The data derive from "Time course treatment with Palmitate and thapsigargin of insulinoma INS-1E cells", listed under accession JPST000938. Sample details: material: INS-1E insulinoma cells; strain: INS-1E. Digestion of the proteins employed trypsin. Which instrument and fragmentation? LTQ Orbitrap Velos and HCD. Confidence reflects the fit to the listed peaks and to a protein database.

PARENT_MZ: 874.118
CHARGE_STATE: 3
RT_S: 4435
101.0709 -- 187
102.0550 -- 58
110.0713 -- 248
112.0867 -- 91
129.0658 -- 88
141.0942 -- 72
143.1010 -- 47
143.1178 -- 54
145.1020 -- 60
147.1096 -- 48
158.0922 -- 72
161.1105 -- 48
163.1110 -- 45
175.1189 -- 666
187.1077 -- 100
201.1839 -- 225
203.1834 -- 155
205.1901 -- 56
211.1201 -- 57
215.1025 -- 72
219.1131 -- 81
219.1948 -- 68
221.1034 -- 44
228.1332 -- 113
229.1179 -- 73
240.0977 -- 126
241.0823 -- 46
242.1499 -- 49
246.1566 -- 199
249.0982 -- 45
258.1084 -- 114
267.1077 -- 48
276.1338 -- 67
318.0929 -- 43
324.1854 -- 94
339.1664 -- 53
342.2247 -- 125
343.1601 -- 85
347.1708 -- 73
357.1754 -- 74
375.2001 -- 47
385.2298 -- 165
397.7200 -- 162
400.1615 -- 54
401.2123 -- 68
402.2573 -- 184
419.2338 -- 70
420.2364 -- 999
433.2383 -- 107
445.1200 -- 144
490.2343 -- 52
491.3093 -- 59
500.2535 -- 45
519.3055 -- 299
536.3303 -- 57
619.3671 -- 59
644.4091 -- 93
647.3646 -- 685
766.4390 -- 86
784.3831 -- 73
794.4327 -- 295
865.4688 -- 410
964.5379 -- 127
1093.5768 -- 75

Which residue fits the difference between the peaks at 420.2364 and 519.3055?
Gap 99.0691: valine (V), residue mass 99.0684.

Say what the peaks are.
{"175.1189": "y1+", "402.2573": "y3+", "401.2123": "y6++", "420.2364": "b1+", "519.3055": "b2+", "647.3646": "b3+", "794.4327": "b4+", "865.4688": "b5+", "964.5379": "b6+", "1093.5768": "b7+", "158.0922": "y1-NH3+", "385.2298": "y3-NH3+", "500.2535": "y4-NH3+", "784.3831": "y6-NH3+", "491.3093": "a2+", "619.3671": "a3+", "766.4390": "a4+", "219.1131": "int(FA)", "228.1332": "int(VQ)", "229.1179": "int(VE)", "240.0977": "int(EQ-H2O)", "242.1499": "int(LQ)", "249.0982": "int(EH-H2O)", "258.1084": "int(EQ)", "267.1077": "int(EH)", "276.1338": "int(QF)", "339.1664": "int(VEQ-H2O)", "347.1708": "int(QFA)", "357.1754": "int(VEQ)", "375.2001": "int(VQF)", "400.1615": "int(HFD)", "490.2343": "int(FDAR)", "101.0709": "imm Q", "102.0550": "imm E", "110.0713": "imm H", "112.0867": "imm R-NH3"}

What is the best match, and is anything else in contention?
[+304.2054]-DVQFAVEQVLQEEHFDARR (prob. 0.99)